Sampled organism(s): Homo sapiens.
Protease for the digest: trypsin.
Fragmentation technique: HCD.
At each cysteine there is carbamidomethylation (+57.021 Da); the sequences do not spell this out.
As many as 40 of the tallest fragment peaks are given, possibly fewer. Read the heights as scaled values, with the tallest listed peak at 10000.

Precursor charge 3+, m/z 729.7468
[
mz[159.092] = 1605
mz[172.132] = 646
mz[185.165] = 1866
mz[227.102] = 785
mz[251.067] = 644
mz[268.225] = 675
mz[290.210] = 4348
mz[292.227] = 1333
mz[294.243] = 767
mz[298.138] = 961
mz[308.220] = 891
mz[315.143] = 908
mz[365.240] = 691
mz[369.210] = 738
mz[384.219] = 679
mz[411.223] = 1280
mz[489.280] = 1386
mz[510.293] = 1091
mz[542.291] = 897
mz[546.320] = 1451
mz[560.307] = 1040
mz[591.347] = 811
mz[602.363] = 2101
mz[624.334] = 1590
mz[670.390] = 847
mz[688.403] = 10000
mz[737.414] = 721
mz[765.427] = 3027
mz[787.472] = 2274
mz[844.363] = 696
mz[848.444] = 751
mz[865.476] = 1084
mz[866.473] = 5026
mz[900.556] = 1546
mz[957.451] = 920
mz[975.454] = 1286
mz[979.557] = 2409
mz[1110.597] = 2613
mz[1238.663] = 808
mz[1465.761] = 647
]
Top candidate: VIPEAIVNLQMLTYLNLSR - near certain
Modified residues: none
Molecular formula: C99H167N25O28S
Theoretical neutral mass: 2186.2133 Da
Bonds covered: 8 of 18
Protein match: Leucine-rich repeat and calponin homology domain-containing protein 1 (LRCH1, Q9Y2L9)
Species: Homo sapiens
Precursor neutral mass: 2186.219 Da
Assignments:
489.280  y4+
602.363  y5+
765.427  y6+
866.473  y7+
979.557  y8+
1110.597  y9+
1238.663  y10+
510.293  b5+
185.165  a2+
298.138  PEA internal
411.223  IPEA internal
624.334  PEAIVN internal
Looks chimeric with: TTDSGLTEGIWQLVPPSLFK (3+), giving y5+ 591.347, y6+ 688.403, y7+ 787.472, y8+ 900.556